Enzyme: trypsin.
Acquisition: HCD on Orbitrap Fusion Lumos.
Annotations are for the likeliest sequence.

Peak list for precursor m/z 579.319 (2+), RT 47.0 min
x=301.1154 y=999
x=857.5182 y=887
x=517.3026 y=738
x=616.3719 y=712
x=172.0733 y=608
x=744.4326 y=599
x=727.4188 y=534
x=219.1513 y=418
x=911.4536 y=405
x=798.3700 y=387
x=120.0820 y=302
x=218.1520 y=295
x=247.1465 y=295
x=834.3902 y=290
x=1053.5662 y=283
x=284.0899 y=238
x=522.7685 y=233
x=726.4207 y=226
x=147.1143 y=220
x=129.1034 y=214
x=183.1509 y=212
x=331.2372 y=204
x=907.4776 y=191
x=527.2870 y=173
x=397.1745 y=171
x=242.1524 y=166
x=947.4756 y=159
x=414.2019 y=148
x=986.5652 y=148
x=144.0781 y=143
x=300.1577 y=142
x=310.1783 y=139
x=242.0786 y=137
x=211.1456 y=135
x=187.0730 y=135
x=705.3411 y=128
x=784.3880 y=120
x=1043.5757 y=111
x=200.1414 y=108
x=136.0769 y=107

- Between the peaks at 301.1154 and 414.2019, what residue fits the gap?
  Subtraction gives 113.0865, which matches the residue mass of leucine or isoleucine (L/I) (113.0841).

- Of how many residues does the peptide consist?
  It has 11 residues.

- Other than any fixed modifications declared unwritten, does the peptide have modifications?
  Modifications to report: none.

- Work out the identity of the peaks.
  y1-H2O = 129.1034, a2 = 144.0781, y1 = 147.1143, b2 = 172.0733, int. GE = 187.0730, y2-H2O = 200.1414, y2 = 218.1520, int. IQ = 242.1524, b3-NH3 = 284.0899, int. GEI = 300.1577, b3 = 301.1154, y3 = 331.2372, b4-NH3 = 397.1745, b4 = 414.2019, y5 = 517.3026, y6 = 616.3719, y7-H2O = 726.4207, y7 = 744.4326, y8 = 857.5182, y9 = 986.5652, y10 = 1043.5757

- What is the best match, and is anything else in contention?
  * NGEIQVGEIAK (99%)